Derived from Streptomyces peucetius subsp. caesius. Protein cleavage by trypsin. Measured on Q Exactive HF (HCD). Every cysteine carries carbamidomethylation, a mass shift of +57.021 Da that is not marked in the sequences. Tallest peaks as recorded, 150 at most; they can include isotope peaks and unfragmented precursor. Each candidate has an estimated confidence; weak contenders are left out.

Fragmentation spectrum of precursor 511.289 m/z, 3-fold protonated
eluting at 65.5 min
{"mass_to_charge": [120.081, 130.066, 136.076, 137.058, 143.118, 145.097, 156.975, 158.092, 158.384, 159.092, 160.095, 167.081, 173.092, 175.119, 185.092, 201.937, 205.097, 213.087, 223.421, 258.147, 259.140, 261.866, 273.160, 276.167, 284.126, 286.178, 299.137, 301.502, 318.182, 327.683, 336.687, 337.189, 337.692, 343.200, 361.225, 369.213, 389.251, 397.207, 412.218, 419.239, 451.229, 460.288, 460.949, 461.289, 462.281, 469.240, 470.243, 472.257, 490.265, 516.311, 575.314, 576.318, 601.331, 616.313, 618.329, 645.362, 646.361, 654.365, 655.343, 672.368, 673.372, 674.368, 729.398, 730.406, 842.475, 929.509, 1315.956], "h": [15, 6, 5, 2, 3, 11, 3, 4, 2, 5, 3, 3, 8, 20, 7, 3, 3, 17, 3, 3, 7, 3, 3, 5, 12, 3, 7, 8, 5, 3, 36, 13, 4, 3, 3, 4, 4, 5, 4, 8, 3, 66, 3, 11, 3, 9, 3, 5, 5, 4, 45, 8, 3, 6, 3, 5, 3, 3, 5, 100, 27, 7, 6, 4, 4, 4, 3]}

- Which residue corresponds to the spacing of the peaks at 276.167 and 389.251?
  Observed 113.084, residue mass 113.084, matched to leucine or isoleucine (L/I).

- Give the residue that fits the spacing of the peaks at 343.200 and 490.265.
  Subtraction gives 147.065, which matches the residue mass of phenylalanine (F) (147.068).

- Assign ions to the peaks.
  672.37	y6
460.29	y4
575.31	y5
336.69	y6²⁺
673.37	y6 iso1
175.12	y1
213.09	internal PD
120.08	imm F
337.19	y6²⁺ iso1
284.13	internal PDA
145.10	a2
461.29	y4 iso1
173.09	b2
576.32	y5 iso1
259.14	y2-NH3
185.09	internal PD-CO
729.40	b8-H2O
472.26	b5-H2O
490.27	b5
276.17	y2
318.18	internal LGF
655.34	y6-NH3
397.21	internal IPDA
730.41	b8-H2O iso1
389.25	y3
929.51	y9
158.09	y1-NH3
842.48	y8
337.69	y6²⁺ iso2
343.20	b4
654.37	y6-H2O
205.10	internal GF
327.68	y6-H2O²⁺
286.18	b3
258.15	internal LSG

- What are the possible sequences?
  1) TALGFLSGIPDALTR 0.99

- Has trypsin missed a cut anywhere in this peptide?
  No missed sites.